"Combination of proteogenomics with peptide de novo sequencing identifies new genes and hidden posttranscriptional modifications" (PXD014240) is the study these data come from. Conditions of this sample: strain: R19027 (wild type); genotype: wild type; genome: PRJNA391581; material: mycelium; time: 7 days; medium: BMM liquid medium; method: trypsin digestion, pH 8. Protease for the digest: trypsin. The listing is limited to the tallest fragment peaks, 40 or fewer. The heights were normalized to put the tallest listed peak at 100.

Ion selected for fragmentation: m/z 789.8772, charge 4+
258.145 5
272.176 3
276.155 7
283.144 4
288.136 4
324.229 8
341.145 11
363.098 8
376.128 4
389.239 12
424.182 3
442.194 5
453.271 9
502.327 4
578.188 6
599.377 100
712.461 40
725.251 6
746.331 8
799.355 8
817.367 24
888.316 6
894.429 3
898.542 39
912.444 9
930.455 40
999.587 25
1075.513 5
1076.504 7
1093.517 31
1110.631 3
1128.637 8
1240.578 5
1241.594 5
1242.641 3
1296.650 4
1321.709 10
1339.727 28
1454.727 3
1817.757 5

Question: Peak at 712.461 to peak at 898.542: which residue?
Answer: Spacing 186.081 -> tryptophan (W), residue mass 186.079.

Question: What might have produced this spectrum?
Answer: DKQTGSEALYFSQC(cam)SDPNETWLPLLEK
P(correct): 99%

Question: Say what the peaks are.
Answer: y2-H2O 258.145, y2 276.155, TW internal 288.136, LPL internal 324.229, PNE internal 341.145, C(cam)SD internal 363.098, SQC(cam) internal 376.128, y3 389.239, PNET internal 442.194, PLLE internal 453.271, y4 502.327, y5 599.377, y6 712.461, b7 746.331, b8-H2O 799.355, b8 817.367, y7 898.542, b9-H2O 912.444, b9 930.455, y8 999.587, b10-H2O 1075.513, b10 1093.517, y9 1128.637, b11 1240.578, y11-H2O 1321.709, y11 1339.727, b16 1817.757